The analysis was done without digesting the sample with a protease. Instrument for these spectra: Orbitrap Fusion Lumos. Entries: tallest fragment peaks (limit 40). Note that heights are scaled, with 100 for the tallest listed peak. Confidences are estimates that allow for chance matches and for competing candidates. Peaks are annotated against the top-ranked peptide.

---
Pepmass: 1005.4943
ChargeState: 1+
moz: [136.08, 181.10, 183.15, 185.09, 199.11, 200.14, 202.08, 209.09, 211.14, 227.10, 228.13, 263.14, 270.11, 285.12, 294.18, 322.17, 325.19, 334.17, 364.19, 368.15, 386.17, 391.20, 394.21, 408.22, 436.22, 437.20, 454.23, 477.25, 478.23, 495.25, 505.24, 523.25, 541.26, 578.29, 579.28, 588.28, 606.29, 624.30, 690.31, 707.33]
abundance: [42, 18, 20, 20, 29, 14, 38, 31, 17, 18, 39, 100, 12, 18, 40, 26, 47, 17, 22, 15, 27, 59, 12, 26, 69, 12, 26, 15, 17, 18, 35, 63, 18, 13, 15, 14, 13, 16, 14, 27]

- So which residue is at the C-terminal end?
  Phenylalanine, symbol F.

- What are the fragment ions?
  y2 = 263.14 | y3 = 364.19 | b2 = 227.10 | b4 = 454.23 | b5 = 541.26 | b4-H2O = 436.22 | b4-NH3 = 437.20 | b5-H2O = 523.25 | b6-H2O = 624.30 | a2 = 199.11 | internal-PIN = 325.19

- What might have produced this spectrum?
    EPINSTTPF | fairly high

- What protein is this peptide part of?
  Protein ELYS (AHCTF1, Q8WYP5, Homo sapiens), residues 1070 to 1078.

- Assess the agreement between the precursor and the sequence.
  +5.5 ppm, based on a calculated m/z of 1005.4888.

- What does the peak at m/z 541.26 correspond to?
  m/z 541.26 is due to b5, that is, the first 5 residues (EPINS), charge 1+.

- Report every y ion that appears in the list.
  y2 and y3.